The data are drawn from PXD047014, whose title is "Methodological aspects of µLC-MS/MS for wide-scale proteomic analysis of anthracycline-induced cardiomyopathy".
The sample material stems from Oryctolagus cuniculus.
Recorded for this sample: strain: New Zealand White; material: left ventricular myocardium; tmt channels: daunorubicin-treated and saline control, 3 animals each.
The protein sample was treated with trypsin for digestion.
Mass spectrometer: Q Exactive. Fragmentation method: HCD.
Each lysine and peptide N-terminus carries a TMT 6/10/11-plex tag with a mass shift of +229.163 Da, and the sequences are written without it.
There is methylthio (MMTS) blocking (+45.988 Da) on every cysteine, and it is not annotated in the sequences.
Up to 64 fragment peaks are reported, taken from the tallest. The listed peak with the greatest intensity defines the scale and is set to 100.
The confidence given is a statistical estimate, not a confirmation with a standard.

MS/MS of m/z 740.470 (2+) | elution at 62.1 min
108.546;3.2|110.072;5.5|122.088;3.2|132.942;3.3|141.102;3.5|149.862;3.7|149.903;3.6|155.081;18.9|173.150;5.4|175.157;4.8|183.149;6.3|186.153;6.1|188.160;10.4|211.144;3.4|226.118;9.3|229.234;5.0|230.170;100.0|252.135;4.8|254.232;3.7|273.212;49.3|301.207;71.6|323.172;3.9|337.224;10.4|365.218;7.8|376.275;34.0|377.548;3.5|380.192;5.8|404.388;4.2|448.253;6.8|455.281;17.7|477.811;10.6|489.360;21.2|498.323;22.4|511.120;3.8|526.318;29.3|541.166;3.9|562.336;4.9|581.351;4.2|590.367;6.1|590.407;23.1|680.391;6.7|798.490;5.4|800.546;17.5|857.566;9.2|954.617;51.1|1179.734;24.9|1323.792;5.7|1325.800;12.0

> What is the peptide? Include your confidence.
APGAPGPLTLK, probability 99%

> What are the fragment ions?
{"155.081": "int PG", "183.149": "int PL-CO", "211.144": "int PL", "226.118": "int PGA", "230.170": "cleaved tag", "252.135": "int PGP", "273.212": "a1", "301.207": "b1", "323.172": "int PGAP", "365.218": "int PGPL", "376.275": "y1", "380.192": "int PGAPG", "455.281": "b3", "477.811": "y7++", "489.360": "y2", "498.323": "a4", "526.318": "b4", "590.367": "y10++", "590.407": "y3", "680.391": "b6", "800.546": "y5", "857.566": "y6", "954.617": "y7", "1179.734": "y10"}

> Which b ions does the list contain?
b1, b3, b4 and b6.

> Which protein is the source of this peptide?
Zyxin (ZYX, G1TNJ2), residues 344 to 354.